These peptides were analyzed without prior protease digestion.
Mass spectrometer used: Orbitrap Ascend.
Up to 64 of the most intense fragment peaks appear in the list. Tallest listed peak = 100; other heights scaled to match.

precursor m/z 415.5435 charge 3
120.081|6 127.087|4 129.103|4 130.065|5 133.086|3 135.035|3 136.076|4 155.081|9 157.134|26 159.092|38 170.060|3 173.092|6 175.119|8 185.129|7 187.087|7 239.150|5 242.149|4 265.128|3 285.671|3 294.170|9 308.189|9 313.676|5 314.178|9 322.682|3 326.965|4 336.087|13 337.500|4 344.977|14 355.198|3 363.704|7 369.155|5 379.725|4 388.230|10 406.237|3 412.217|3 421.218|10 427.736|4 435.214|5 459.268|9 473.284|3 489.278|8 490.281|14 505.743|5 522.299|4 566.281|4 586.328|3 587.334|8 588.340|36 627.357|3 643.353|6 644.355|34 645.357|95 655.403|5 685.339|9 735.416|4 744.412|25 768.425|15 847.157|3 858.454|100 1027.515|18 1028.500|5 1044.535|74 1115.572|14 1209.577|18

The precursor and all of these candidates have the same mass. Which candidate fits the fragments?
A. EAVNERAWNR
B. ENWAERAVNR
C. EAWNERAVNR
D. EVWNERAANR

The answer is C. Matching b and y ions: 3 for A, 6 for B, 8 for C and 4 for D.

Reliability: 99%
Peak assignments:
175.12: y_1
388.23: y_3
459.27: y_4
308.19: y_5^2+
744.41: y_6
858.45: y_7
1044.54: y_8
1115.57: y_9
363.70: y_6-H2O^2+
421.22: y_7-NH3^2+
1027.52: y_8-NH3
369.16: b_3-H2O
173.09: a_2
159.09: W immonium